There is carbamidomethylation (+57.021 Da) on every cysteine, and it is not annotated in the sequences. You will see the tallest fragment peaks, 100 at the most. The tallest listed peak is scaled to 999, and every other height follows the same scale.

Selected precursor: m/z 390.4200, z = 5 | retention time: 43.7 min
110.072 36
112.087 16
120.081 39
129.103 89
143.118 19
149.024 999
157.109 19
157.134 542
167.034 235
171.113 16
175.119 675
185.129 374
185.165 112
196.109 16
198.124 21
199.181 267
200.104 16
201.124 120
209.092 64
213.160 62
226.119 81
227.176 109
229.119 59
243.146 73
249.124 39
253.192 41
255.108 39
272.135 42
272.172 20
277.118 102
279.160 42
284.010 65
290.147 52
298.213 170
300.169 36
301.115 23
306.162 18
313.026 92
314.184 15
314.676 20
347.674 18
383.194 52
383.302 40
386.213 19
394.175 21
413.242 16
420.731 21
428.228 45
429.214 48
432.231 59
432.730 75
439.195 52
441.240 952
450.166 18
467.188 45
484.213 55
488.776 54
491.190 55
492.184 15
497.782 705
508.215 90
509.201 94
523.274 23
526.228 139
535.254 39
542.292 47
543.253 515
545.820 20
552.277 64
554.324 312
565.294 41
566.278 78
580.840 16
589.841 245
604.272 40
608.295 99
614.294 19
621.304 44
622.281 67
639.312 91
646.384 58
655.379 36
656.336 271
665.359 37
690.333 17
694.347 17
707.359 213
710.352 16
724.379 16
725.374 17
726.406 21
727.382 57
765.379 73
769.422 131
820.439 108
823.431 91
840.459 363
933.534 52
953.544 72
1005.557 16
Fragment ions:
175.119  y1 +R
290.147  y2 +D
441.240  y7²⁺
497.782  y8²⁺ +I
554.324  y9²⁺ +L
589.841  y10²⁺ +A
646.384  y11²⁺ +L
243.146  b2 +NK
300.169  b3 +G
428.228  b4 +Q
543.253  b5 +D
656.336  b6 +L
769.422  b7 +L
840.459  b8 +A
420.731  b8²⁺
953.544  b9 +L
157.109  y1-H2O
272.135  y2-H2O
565.294  y4-H2O
566.278  y4-NH3
347.674  y5-NH3²⁺
765.379  y6-NH3
383.194  y6-NH3²⁺
432.231  y7-H2O²⁺
432.730  y7-NH3²⁺
488.776  y8-H2O²⁺
580.840  y10-H2O²⁺
226.119  b2-NH3
526.228  b5-NH3
639.312  b6-NH3
823.431  b8-NH3
272.172  a3
143.118  int. VA-CO
157.134  int. LA-CO
171.113  int. VA
185.129  int. LA
185.165  int. IV-CO
199.181  int. LL-CO
200.104  int. AQ
201.124  int. DL-CO
213.160  int. IV
227.176  int. LL
229.119  int. DL
298.213  int. LLA
301.115  int. GQD
314.184  int. KGQ
413.242  int. DLLA
110.072  immonium H
112.087  immonium R-NH3
Suggested sequence: NKGQDLLALIVAQHRDR picked at isotope +1 - 90%
Mods: none; Elemental formula: C83H143N29O25; Intensity explained: 68%; Organism: Homo sapiens; Observed mass: 1947.064 Da (M+1 peak); Residues whose order the peaks leave open: N1-K2, V11-R15

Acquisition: Species: Homo sapiens. Enzyme used for proteolysis: trypsin. The data were collected using HCD fragmentation.